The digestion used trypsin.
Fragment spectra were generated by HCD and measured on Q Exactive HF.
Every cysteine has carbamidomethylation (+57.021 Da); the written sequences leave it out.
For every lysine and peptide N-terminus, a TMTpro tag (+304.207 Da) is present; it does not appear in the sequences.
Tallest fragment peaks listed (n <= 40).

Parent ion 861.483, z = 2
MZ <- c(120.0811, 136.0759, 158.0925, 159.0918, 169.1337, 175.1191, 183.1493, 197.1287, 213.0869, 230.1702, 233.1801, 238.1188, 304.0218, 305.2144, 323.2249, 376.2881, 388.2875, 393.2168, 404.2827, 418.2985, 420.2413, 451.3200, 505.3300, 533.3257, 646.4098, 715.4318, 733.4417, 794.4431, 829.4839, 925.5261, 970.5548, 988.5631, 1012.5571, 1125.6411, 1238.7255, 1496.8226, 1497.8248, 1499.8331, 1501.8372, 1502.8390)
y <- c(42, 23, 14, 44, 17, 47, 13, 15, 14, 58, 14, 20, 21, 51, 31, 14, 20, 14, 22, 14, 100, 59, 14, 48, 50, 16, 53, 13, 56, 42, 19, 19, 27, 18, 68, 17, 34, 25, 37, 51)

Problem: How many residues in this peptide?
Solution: 12 residues long.

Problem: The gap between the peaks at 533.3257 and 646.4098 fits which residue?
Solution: Observed 113.0841, residue mass 113.0841, matched to leucine or isoleucine (L/I).

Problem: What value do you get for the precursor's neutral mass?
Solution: 1720.951 Da, which is the difference m/z − 1.00728 multiplied by 2.

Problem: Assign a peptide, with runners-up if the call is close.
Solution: {"DLLSPASIWLM(ox)R": "high"}

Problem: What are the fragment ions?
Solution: 158.0925: y1-NH3, 159.0918: imm(W), 175.1191: y1, 305.2144: intact tag, 420.2413: b1, 505.3300: a2, 533.3257: b2, 646.4098: b3, 715.4318: b4-H2O, 733.4417: b4, 829.4839: precursor-CH4SO++, 925.5261: y8-CH4SO, 970.5548: b7-H2O, 988.5631: b7, 1012.5571: y9-CH4SO, 1125.6411: y10-CH4SO, 1238.7255: y11-CH4SO

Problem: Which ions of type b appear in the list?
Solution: b1, b2, b3, b4 and b7.